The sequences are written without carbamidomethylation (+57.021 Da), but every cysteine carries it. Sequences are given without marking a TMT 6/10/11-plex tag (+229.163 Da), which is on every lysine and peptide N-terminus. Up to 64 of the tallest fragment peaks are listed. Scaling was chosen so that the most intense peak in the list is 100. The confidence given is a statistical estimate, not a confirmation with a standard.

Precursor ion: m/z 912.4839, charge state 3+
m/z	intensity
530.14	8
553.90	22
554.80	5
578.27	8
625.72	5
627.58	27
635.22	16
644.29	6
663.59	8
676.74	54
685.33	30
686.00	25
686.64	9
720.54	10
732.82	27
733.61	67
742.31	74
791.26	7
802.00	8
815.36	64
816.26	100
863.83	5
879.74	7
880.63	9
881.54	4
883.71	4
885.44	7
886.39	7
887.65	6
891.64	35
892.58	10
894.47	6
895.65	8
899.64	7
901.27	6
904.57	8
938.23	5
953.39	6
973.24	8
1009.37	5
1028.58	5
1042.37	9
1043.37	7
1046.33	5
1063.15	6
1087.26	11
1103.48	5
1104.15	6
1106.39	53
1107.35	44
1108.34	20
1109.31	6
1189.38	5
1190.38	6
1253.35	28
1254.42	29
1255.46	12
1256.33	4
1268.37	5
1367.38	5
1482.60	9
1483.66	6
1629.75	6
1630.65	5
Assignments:
- 530.14: y4
- 644.29: y5
- 791.26: y6
- 938.23: y7
- 1009.37: y8
- 1106.39: y9
- 553.90: y9 2+
- 1253.35: y10
- 627.58: y10 2+
- 1042.37: y19 2+
- 578.27: b10 2+
- 685.33: b12 2+
- 1482.60: b13
- 742.31: b13 2+
- 1629.75: b14
- 815.36: b14 2+
- 863.83: b15 2+
- 899.64: b16 2+
- 1046.33: b18 2+
- 1103.48: b19 2+
- 625.72: b11-H2O 2+
- 732.82: b13-H2O 2+
- 635.22: b4-H2O or b11 2+
- 676.74: b12-H2O 2+ or b12-NH3 2+
- 1107.35: y9 iso1
- 1483.66: b13 iso1
- 1630.65: b14 iso1
Best match: GRPIVSASASLTIFPAM(ox)FNPEER
Estimated confidence: confident
Next best: nothing close
Chemical formula: C119[13C]4H196N31[15N]O36S | Theoretical neutral mass: 2734.4315 Da | Error: -0.6 ppm | Matched intensity: 52% | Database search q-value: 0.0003 | From protein: Integrin alpha-5 (ITGA5, P08648) | Taxon: Homo sapiens | Measured neutral mass: 2734.430 Da

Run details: The analysed material came from Homo sapiens. Sample details: extract: streptavidin enrichment of proximity-biotinylated plasma membrane proteins. The peptides come from proteins digested with trypsin. Fragment spectra were generated by CID and measured on Orbitrap Fusion Lumos. MS2 resolution: low (0.5 m/z tolerance).